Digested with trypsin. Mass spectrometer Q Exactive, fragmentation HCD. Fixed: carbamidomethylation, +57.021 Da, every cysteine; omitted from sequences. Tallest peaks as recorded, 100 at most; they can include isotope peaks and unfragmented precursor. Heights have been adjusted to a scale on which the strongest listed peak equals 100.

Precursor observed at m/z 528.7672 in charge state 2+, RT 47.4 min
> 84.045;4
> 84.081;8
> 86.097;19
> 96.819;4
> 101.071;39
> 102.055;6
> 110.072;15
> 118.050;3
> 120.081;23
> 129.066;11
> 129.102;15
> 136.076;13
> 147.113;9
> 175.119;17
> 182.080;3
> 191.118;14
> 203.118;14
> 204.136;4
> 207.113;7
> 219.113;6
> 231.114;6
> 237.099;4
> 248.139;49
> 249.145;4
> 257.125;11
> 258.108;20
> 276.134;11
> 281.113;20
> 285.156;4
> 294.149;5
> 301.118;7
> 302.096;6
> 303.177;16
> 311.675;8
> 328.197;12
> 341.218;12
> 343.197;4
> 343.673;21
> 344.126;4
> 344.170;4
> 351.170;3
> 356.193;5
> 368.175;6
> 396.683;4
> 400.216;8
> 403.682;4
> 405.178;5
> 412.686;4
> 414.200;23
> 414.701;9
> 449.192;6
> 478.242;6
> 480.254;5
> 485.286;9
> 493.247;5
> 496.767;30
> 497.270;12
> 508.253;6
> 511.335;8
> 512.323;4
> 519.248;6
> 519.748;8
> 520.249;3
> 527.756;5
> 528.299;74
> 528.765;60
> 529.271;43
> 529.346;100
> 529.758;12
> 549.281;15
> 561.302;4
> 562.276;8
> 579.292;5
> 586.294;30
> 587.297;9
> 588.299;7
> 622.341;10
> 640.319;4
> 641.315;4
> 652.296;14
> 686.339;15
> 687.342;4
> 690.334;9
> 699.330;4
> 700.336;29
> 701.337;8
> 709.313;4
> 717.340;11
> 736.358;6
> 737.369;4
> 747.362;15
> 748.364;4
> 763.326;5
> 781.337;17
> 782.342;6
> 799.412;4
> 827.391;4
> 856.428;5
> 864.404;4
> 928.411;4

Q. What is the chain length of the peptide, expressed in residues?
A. A total of 10 residues.

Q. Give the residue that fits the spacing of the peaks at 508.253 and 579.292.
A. Difference 71.039, in line with alanine (A) (residue mass 71.037).

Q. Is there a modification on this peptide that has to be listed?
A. Yes, this peptide carries oxidation on M8.

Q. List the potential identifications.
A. AGEIHAVM(ox)GR
Reliability: very strong, 99%

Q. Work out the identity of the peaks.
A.
84.045 → immonium E-H2O
86.097 → immonium L/I
101.071 → a2
102.055 → immonium E
110.072 → immonium H
129.066 → b2
175.119 → y1
258.108 → b3
311.675 → y6-CH4SO++
343.673 → y6++
400.216 → y7++
478.242 → y4
480.254 → a5
485.286 → y5-CH4SO
493.247 → y9++
496.767 → precursor-CH4SO++
497.270 → precursor-CH4SO++ isotope
508.253 → b5
528.765 → precursor++
529.271 → precursor++ isotope
549.281 → y5
579.292 → b6
622.341 → y6-CH4SO
686.339 → y6
687.342 → y6 isotope
864.404 → b9-H2O

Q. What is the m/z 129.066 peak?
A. The peak at m/z 129.066 belongs to b2, i.e. the first 2 residues (AG), charge 1+.

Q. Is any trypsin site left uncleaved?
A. No missed cleavages.

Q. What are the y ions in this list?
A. y1, y4, y5, y6, y7 and y9.